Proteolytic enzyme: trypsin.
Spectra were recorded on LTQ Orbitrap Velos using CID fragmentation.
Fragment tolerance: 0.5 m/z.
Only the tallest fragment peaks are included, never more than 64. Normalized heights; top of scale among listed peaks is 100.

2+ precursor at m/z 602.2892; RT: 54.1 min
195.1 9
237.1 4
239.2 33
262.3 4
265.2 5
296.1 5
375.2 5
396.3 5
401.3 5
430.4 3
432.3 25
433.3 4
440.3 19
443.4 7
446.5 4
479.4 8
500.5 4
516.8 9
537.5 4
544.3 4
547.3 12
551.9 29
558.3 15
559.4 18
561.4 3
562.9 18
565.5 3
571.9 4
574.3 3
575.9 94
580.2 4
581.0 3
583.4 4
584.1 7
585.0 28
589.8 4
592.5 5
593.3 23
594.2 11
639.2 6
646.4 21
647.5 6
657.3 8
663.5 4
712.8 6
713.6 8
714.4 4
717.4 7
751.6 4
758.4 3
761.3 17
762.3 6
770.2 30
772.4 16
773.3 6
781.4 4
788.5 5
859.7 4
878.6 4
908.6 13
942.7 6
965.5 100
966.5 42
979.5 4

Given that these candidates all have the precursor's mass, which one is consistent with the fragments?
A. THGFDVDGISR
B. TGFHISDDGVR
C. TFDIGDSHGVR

A
Matched b and y fragment ions: 16 for A, 6 for B and 1 for C.

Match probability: 99%
Labelled peaks: 375.2 y3, 432.3 y4, 547.3 y5, 646.4 y6, 761.3 y7, 908.6 y8, 965.5 y9, 551.9 y10(2+), 239.2 b2, 296.1 b3, 558.3 b5, 657.3 b6, 772.4 b7, 639.2 b6-H2O, 593.3 precursor-H2O(2+), 433.3 y4 M+1, 647.5 y6 M+1, 762.3 y7 M+1, 773.3 b7 M+1, 966.5 y9 M+1